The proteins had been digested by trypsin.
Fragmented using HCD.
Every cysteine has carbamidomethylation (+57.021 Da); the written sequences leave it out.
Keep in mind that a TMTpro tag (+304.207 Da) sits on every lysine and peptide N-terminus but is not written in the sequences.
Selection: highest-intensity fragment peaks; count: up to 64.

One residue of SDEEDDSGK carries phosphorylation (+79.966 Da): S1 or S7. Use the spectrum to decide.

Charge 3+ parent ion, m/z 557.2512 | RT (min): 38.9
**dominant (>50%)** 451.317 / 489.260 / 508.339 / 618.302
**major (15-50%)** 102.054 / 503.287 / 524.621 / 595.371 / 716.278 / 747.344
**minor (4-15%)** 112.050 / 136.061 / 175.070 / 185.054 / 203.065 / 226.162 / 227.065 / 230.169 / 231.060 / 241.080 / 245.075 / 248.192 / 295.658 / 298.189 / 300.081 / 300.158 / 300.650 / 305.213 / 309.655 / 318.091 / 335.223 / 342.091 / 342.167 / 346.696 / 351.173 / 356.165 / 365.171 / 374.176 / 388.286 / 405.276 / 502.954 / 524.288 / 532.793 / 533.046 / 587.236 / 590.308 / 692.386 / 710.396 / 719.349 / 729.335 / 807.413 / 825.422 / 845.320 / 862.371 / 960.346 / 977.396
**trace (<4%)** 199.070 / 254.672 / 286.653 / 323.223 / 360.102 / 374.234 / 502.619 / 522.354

The site of modification is S1; the peptide is S(+79.97)DEEDDSGK. For y3 at 595.371, y4 at 710.396 and b3 at 716.278, S1 gives a match and placement on S7 gives none.

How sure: confident, 99%
Annotated peaks: 102.054 [E immonium], 175.070 [internal DS-CO], 185.054 [internal DS-H2O], 203.065 [internal DS], 226.162 [y1^2], 227.065 [internal DE-H2O], 231.060 [internal DD], 245.075 [internal DE], 254.672 [y2^2], 298.189 [y3^2], 300.081 [internal DDS-H2O], 305.213 [intact tag], 318.091 [internal DDS], 342.091 [internal EDD-H2O], 346.696 [y4-H2O^2], 360.102 [internal EDD], 451.317 [y1], 489.260 [b2-H3PO4], 508.339 [y2], 587.236 [b2], 595.371 [y3], 618.302 [b3-H3PO4], 692.386 [y4-H2O], 710.396 [y4], 716.278 [b3], 747.344 [b4-H3PO4], 807.413 [y5-H2O], 825.422 [y5], 845.320 [b4], 862.371 [b5-H3PO4], 960.346 [b5], 977.396 [b6-H3PO4]